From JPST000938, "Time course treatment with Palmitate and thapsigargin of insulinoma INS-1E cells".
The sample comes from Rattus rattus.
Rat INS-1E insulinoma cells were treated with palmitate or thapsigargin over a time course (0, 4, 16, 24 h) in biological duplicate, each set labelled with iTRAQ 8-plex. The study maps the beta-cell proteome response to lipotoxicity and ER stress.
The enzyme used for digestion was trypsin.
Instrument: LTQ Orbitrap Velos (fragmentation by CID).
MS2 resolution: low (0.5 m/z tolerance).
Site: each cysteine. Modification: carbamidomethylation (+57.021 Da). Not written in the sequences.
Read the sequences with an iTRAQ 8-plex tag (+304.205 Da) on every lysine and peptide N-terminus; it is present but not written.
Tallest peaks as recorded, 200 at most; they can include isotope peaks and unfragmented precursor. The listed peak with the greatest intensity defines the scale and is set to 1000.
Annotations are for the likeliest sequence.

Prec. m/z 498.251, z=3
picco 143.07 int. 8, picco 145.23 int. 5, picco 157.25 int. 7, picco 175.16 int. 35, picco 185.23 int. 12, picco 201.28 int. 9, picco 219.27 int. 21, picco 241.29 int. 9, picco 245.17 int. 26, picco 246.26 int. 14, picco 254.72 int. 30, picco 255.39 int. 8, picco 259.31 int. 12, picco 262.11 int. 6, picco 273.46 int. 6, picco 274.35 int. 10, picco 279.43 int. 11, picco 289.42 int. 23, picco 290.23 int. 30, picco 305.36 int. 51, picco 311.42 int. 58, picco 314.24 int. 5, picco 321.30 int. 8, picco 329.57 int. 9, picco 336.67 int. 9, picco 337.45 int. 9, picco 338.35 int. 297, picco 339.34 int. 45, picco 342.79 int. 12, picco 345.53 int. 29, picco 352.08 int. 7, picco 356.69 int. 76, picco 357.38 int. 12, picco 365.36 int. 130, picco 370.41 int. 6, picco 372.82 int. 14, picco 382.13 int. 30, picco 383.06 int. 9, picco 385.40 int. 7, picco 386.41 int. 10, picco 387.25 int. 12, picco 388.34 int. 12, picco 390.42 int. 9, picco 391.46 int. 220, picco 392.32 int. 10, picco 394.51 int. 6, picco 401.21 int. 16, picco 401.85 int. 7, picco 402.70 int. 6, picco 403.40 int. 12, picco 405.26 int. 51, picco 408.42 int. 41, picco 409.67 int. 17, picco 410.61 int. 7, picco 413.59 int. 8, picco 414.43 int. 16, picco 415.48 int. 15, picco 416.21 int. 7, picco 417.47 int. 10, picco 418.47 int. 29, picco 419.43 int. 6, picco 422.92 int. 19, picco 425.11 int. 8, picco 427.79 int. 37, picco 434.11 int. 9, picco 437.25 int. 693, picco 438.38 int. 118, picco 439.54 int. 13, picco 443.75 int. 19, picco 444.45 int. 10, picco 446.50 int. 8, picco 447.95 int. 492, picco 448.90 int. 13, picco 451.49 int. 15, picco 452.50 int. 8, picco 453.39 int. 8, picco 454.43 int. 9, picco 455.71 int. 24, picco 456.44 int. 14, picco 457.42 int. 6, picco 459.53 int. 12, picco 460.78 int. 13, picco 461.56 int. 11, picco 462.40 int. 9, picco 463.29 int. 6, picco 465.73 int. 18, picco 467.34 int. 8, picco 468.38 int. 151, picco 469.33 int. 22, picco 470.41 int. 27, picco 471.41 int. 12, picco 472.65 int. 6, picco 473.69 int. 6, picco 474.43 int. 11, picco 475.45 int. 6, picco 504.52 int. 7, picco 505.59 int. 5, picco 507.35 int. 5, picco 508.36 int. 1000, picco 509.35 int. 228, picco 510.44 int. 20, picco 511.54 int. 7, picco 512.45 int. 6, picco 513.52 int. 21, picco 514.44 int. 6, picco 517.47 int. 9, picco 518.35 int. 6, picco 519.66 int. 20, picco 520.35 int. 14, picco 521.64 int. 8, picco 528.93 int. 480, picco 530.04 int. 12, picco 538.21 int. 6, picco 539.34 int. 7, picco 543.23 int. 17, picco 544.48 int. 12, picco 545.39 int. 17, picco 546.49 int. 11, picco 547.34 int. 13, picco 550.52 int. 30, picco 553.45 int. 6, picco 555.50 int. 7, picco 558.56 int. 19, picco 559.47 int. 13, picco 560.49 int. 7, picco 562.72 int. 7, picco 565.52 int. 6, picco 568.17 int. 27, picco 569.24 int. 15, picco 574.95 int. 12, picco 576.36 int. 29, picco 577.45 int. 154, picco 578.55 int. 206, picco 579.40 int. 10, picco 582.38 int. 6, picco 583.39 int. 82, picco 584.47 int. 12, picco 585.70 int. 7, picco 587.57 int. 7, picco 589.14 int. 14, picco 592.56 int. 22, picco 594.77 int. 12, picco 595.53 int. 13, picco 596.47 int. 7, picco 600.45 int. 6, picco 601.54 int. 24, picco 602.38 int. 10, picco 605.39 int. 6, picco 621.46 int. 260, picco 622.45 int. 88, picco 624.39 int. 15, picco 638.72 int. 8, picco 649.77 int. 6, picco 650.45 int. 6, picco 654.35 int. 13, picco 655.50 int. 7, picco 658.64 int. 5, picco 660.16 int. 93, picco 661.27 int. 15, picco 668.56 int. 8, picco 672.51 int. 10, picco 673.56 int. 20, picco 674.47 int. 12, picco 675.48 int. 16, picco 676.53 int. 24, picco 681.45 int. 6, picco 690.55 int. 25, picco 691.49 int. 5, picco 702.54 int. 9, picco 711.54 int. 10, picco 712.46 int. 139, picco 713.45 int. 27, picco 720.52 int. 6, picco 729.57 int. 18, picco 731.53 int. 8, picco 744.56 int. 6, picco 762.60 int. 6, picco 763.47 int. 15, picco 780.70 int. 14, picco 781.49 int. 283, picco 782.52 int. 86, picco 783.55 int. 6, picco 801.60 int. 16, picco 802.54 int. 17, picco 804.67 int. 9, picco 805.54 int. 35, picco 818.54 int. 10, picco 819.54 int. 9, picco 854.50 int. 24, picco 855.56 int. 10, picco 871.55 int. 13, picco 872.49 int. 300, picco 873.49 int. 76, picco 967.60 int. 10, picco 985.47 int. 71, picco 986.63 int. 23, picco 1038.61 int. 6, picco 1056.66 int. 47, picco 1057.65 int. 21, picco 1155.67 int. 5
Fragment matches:
- y(1) +R, 175.16
- y(2) +Y, 338.35
- y(3) +V, 437.25
- y(3)++, 219.27
- y(4) +A, 508.36
- y(4)++, 254.72
- y(5) +L, 621.46
- y(5)++, 311.42
- y(6) +C, 781.49
- y(6)++, 391.46
- y(7)++ +E, 455.71
- y(8)++ +D, 513.52
- b(1) +Y, 468.38
- b(2) +D, 583.39
- b(3) +E, 712.46
- b(4) +C, 872.49
- b(5) +L, 985.47
- b(6) +A, 1056.66
- b(6)++, 528.93
- b(7)++ +V, 578.55
- b(8)++ +Y, 660.16
- b(4)-H2O, 854.50
- b(4)-H2O++, 427.79
- y(3) 13C, 438.38
- b(1) 13C, 469.33
- y(4) 13C, 509.35
- b(2) 13C, 584.47
- y(5) 13C, 622.45
- b(3) 13C, 713.45
- y(6) 13C, 782.52
- b(4)-H2O 13C, 855.56
- b(4) 13C, 873.49
- b(5) 13C, 986.63
- b(6) 13C, 1057.65
Ranked matches:
1. YDECLAVYR (secure, 99%)
Mods: only the fixed ones
Molecular formula: C59[13C]7H101N16[15N]O20S
Intensity explained: 65%
Backbone bonds with an ion: 8 of 8
Precursor neutral mass: 1491.731 Da
Residues the ladder does not order: none